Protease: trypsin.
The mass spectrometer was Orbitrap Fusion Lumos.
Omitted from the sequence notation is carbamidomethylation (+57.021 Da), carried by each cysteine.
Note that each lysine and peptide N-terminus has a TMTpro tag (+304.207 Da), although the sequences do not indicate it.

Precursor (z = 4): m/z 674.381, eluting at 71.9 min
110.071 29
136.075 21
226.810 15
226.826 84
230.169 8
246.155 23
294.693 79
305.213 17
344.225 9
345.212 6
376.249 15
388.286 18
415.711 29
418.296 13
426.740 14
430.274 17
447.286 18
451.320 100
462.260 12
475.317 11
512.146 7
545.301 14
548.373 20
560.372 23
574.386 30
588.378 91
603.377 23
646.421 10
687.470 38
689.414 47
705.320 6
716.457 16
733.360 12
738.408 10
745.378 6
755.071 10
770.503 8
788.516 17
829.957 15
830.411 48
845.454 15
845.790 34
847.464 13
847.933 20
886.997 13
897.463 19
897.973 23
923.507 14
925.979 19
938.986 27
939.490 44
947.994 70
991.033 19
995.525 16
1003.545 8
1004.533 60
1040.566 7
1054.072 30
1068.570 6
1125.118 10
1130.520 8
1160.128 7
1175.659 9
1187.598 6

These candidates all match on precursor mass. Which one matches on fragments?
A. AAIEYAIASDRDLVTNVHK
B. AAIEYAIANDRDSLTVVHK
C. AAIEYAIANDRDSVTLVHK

Result: C, AAIEYAIANDRDSVTLVHK. Matched fragment ions of the b and y series: 15 for A, 15 for B and 17 for C.

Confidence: 0.99
Peak assignments: 110.071 immonium H, 136.075 immonium Y, 294.693 y2++, 305.213 cleaved tag, 344.225 y3++, 376.249 b1, 447.286 b2, 451.320 y1, 560.372 b3, 588.378 y2, 689.414 b4, 829.957 y12++, 847.933 b13++, 897.463 b14++, 897.973 b14++ isotope, 923.507 b6, 938.986 b15-H2O++, 939.490 b15-NH3++, 947.994 b15++, 995.525 b16-H2O++, 1003.545 y15++, 1004.533 b16++, 1054.072 b17++, 1160.128 y18++